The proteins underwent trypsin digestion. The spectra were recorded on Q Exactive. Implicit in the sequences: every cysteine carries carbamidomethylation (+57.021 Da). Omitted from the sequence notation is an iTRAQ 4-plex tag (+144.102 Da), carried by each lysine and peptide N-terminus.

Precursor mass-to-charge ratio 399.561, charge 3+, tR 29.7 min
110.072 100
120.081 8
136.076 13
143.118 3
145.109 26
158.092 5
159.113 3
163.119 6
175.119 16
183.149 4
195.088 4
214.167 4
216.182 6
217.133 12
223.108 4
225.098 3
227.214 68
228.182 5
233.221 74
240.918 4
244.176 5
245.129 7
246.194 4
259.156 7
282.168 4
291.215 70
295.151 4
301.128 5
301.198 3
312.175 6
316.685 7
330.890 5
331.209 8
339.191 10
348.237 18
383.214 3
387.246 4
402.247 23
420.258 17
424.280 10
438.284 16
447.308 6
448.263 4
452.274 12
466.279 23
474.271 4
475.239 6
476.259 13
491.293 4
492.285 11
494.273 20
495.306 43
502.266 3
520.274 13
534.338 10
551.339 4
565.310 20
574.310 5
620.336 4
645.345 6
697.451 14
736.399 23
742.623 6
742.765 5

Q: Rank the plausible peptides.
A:
1) VSYAHGFK [99%]

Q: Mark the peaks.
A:
m/z 110.072: H immonium
m/z 120.081: F immonium
m/z 136.076: Y immonium
m/z 145.109: whole tag
m/z 195.088: int(HG)
m/z 216.182: a1
m/z 244.176: b1
m/z 291.215: y1
m/z 316.685: y4^2
m/z 331.209: b2
m/z 438.284: y2
m/z 466.279: a3
m/z 476.259: b3-H2O
m/z 494.273: b3
m/z 495.306: y3
m/z 565.310: b4
Probably mixed in: HGIVAVYHR (3+), giving y1 175.119, b2 339.191, b3 452.274, y3 475.239, b4 551.339, y4 574.310, y5 645.345